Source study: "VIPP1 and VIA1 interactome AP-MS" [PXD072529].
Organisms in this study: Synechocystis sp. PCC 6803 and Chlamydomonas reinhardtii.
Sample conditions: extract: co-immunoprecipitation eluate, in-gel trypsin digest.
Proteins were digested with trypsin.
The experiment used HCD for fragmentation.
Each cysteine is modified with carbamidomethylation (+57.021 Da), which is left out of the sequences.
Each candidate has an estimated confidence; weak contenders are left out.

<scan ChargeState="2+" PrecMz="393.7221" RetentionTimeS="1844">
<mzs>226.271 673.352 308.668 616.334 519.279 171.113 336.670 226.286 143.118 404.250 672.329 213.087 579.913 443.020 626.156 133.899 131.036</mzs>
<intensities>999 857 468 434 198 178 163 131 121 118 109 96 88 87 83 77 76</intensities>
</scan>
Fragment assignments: 404.25 is y4; 519.28 is y5; 616.33 is y6; 308.67 is y6^2; 673.35 is y7; 171.11 is b2; 143.12 is a2; 213.09 is int PD
Rank 1: LGPDSVAK
Reliability: 99%
Other contenders: none in contention
PTMs: none; Calculated monoisotopic mass: 785.4283 Da; Backbone bonds with an ion: 4 of 7; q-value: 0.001; Species: Chlamydomonas reinhardtii; Measured neutral mass: 785.430 Da